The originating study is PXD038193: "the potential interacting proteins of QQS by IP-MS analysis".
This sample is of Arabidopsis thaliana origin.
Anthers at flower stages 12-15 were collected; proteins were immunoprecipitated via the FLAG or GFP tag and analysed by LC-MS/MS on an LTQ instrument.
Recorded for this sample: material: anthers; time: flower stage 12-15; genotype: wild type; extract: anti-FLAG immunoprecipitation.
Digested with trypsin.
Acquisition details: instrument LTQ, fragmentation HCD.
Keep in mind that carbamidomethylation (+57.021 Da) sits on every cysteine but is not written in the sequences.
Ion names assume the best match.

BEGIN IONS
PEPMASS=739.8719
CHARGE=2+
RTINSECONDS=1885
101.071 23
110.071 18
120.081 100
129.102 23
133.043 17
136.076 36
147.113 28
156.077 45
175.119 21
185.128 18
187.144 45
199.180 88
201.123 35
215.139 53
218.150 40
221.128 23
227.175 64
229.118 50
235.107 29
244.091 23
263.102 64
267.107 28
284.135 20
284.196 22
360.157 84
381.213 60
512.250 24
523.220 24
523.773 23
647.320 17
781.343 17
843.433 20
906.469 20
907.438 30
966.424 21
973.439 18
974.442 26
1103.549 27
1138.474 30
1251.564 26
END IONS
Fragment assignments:
imm Q	101.07
imm F	120.08
y(1)	175.12
a(2)	199.18
b(2)	227.18
int ILG	284.20
y(6)	781.34
y(8)	966.42
y(10)	1138.47
y(11)	1251.56
Suggested sequence: LILGDGQTFDENR selected as M+1, moderate
Observed mass: 1477.729 Da (M+1 peak)